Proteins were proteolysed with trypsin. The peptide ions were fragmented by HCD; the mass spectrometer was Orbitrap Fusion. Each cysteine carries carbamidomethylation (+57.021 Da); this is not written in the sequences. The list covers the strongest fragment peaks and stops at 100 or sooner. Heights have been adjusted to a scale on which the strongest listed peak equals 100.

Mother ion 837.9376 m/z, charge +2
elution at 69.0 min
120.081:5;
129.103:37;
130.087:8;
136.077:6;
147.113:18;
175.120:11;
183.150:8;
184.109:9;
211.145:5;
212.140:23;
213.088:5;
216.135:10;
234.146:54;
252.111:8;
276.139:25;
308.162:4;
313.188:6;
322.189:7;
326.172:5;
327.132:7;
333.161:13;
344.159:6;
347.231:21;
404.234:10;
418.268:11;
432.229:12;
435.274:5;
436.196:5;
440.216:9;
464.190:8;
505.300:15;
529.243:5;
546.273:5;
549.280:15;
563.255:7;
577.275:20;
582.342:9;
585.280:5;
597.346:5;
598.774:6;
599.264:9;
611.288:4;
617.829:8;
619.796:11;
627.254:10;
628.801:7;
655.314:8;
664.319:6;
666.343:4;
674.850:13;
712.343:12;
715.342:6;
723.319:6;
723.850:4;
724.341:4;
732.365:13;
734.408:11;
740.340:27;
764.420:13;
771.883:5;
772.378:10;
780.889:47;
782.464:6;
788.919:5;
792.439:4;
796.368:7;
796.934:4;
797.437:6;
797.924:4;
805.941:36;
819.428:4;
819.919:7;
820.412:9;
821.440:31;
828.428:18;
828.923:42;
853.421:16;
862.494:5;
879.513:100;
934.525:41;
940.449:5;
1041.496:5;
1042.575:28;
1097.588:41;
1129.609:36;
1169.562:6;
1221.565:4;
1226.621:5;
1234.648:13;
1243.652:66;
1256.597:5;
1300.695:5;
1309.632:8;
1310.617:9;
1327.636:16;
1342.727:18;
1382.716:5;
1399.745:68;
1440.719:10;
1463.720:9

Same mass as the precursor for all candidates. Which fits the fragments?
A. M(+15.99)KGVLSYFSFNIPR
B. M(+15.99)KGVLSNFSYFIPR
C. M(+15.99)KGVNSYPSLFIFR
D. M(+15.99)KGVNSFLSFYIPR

Option C. How many b and y ions does each candidate match? 8 for A, 8 for B, 17 for C and 11 for D.

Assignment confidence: 99%
Annotated peaks:
175.120 → y1
322.189 → y2
435.274 → y3
582.342 → y4
782.464 → y6
879.513 → y7
1042.575 → y8
1129.609 → y9
1243.652 → y10
1342.727 → y11
1399.745 → y12
764.420 → y13^2
276.139 → b2
333.161 → b3
432.229 → b4
546.273 → b5
796.368 → b7
862.494 → y7-NH3
1226.621 → y10-NH3
1382.716 → y12-NH3
212.140 → b2-CH4SO
529.243 → b5-NH3
732.365 → b7-CH4SO
404.234 → a4
805.941 → parent-CH4SO^2
120.081 → imm(F)
136.077 → imm(Y)